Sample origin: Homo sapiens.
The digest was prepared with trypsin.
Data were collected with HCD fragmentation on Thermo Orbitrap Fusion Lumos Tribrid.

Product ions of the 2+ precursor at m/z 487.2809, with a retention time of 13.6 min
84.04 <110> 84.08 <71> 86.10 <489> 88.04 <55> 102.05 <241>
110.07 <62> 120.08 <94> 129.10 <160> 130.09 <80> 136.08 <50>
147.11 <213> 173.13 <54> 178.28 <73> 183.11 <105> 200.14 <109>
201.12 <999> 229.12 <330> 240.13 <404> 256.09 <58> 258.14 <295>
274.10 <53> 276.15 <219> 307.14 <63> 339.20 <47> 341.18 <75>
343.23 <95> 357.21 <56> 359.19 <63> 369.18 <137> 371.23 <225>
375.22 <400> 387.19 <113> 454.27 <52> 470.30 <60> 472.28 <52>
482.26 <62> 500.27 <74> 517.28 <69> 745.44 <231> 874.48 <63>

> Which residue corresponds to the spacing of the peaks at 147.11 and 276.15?
A gap of 129.04 fits glutamate (E), residue mass 129.04.

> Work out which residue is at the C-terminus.
Lysine, written K.

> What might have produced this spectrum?
VEGSLIVEK (secure, 99%)

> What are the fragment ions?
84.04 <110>[Imm-E-H2O] 84.08 <71>[Imm-K-NH3] 86.10 <489>[Imm-L/I] 88.04 <55>[?] 102.05 <241>[Imm-E]
110.07 <62>[?] 120.08 <94>[?] 129.10 <160>[y(1)-H2O] 130.09 <80>[y(1)-NH3] 136.08 <50>[?]
147.11 <213>[y(1)] 173.13 <54>[?] 178.28 <73>[?] 183.11 <105>[?] 200.14 <109>[?]
201.12 <999>[a(2)] 229.12 <330>[b(2)] 240.13 <404>[?] 256.09 <58>[internal-EGS-H2O] 258.14 <295>[a(3)]
274.10 <53>[internal-EGS] 276.15 <219>[y(2)] 307.14 <63>[?] 339.20 <47>[?] 341.18 <75>[?]
343.23 <95>[?] 357.21 <56>[y(3)-H2O] 359.19 <63>[?] 369.18 <137>[?] 371.23 <225>[internal-GSLI]
375.22 <400>[y(3)] 387.19 <113>[internal-EGSL] 454.27 <52>[?] 470.30 <60>[y(4)-H2O] 472.28 <52>[?]
482.26 <62>[?] 500.27 <74>[?] 517.28 <69>[?] 745.44 <231>[y(7)] 874.48 <63>[y(8)]